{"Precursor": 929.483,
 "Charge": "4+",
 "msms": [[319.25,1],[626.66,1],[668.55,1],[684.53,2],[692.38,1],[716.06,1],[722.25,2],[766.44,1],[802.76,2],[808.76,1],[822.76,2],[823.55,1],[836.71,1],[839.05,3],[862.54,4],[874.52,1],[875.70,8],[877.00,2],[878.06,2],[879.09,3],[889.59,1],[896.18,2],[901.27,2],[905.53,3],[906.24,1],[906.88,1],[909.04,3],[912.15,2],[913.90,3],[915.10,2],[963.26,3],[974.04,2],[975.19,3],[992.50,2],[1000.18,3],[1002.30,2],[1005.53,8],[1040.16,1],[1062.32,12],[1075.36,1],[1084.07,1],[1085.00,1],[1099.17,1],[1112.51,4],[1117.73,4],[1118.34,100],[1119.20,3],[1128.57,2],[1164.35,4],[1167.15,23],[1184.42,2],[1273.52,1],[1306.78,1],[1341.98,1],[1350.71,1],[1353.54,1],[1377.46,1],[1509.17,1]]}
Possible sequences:
1. N[Deamidated]TM[Oxidation]PAGIAGADDEKASGIELIITRPLGGAQLTANFGK	tentative
2. NTM[Oxidation]PAGIAGADDEKASGIELIITRPLGGAQLTANFGK as its M+1 isotope	speculative
Precursor neutral mass: 3713.903 Da
Peaks accounted for for the leading candidate:
- 822.76: y16++
- 862.54: y25+++
- 1000.18: y19++
- 1005.53: y30+++
- 1062.32: y32+++
- 1118.34: y34+++
- 1164.35: y23++
- 1167.15: y35+++

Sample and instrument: Species listed for the study: Bathymodiolus thermophilus and Bathymodiolus azoricus. Conditions of this sample: material: gill tissue. Digested with trypsin. Expect fragment mass errors of up to 0.5 m/z.